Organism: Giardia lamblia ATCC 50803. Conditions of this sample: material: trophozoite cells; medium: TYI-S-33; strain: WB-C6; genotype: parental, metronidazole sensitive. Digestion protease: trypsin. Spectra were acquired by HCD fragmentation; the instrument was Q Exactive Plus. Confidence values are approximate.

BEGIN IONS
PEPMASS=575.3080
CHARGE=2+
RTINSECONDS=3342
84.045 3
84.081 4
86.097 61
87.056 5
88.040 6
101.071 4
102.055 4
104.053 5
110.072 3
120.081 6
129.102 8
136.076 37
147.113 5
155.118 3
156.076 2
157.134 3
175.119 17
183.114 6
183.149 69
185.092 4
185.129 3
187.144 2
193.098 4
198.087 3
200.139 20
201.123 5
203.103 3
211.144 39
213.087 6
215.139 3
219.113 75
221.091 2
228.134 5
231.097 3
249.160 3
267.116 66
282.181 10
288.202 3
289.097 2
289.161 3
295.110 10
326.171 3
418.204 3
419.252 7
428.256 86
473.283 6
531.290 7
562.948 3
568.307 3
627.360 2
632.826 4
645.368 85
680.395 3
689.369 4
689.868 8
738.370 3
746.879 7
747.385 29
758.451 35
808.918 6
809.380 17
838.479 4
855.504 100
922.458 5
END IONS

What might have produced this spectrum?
{"YMPLATNAIR": "99%"}

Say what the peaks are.
175.12 y(1) +R; 288.20 y(2) +I; 473.28 y(4) +NA; 645.37 y(6) +AT; 758.45 y(7) +L; 855.50 y(8) +P; 428.26 y(8)^2+; 295.11 b(2) +YM; 627.36 y(6)-18; 838.48 y(8)-17; 419.25 y(8)-18^2+; 267.12 a(2); 157.13 internal LA-28; 183.15 internal PL-28; 185.13 internal LA; 211.14 internal PL; 282.18 internal PLA; 568.31 internal PLATNA; 86.10 imm(L/I); 87.06 imm(N); 104.05 imm(M); 136.08 imm(Y)

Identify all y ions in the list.
y1, y2, y4, y6, y7 and y8.

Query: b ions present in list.
b2.